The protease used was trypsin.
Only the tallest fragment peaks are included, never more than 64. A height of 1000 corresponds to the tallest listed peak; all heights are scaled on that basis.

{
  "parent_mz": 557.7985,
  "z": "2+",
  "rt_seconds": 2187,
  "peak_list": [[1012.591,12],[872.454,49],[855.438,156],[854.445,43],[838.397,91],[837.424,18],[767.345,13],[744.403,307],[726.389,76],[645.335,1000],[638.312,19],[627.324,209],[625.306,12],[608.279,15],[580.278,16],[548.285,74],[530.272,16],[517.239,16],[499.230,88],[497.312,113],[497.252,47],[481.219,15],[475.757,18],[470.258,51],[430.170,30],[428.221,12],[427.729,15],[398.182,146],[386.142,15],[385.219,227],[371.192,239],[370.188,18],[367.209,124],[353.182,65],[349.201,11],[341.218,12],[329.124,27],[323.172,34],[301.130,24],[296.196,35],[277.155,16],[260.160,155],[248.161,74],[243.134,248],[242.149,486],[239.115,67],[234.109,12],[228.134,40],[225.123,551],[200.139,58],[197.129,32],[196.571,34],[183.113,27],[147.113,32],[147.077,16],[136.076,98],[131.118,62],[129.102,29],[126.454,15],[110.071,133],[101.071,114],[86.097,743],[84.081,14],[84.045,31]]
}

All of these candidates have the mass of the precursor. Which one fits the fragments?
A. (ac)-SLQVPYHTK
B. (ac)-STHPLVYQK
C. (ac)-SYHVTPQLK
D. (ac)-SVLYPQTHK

Choose A, (ac)-SLQVPYHTK. Matched b and y ion counts: 11 for A, 1 for B, 2 for C and 2 for D.

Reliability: confident
Matched peaks: immonium Q-NH3 (84.045), immonium K-NH3 (84.081), immonium L/I (86.097), immonium Q (101.071), immonium H (110.071), y1-H2O (129.102), immonium Y (136.076), y1 (147.113), internal-VP (197.129), internal-QV-CO (200.139), b2-H2O (225.123), internal-QV (228.134), internal-HT (239.115), internal-LQ (242.149), b2 (243.134), y2 (248.161), internal-YH (301.130), y5²⁺ (323.172), internal-LQV (341.218), b3-H2O (353.182), y3-H2O (367.209), b3 (371.192), y3 (385.219), internal-PYH (398.182), y7-H2O²⁺ (427.729), y7-NH3²⁺ (428.221), b4 (470.258), internal-VPYH (497.252), internal-PYHT (499.230), y4-H2O (530.272), y4 (548.285), y5-H2O (627.324), y5 (645.335), y6-H2O (726.389), y6 (744.403), y7-H2O (854.445), y7-NH3 (855.438), y7 (872.454)